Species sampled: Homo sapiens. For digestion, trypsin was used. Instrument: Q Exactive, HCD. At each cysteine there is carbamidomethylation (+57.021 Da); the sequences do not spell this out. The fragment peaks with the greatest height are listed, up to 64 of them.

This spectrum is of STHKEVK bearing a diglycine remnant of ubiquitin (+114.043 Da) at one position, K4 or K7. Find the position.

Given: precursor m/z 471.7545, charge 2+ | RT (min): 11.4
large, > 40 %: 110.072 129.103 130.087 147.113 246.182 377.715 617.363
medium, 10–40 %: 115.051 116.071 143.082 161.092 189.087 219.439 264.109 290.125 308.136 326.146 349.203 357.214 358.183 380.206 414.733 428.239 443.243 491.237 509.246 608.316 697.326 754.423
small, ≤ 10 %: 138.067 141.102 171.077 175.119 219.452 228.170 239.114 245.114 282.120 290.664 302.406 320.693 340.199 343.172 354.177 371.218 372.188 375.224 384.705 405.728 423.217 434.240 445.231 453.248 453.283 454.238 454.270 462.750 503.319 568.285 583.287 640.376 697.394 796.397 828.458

On the basis of y1 at 147.113, y2 at 246.182 and b5 at 697.326, the site that fits is K4, not K7. Site: K4. Peptide: STHK[GG]EVK.

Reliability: 0.99
Peak assignments:
m/z 110.072: immonium H
m/z 129.103: y1-H2O
m/z 130.087: y1-NH3
m/z 147.113: y1
m/z 161.092: a2
m/z 171.077: b2-H2O
m/z 189.087: b2
m/z 228.170: y2-H2O
m/z 239.114: TH internal
m/z 246.182: y2
m/z 308.136: b3-H2O
m/z 326.146: b3
m/z 354.177: K[GG]E-H2O internal
m/z 357.214: y3-H2O
m/z 372.188: K[GG]E internal
m/z 375.224: y3
m/z 377.715: y5^2
m/z 380.206: HK[GG] internal
m/z 428.239: y6^2
m/z 462.750: precursor-H2O^2
m/z 491.237: HK[GG]E-H2O internal
m/z 509.246: HK[GG]E internal
m/z 568.285: b4
m/z 608.316: HK[GG]EV internal
m/z 617.363: y4
m/z 697.326: b5
m/z 754.423: y5
m/z 796.397: b6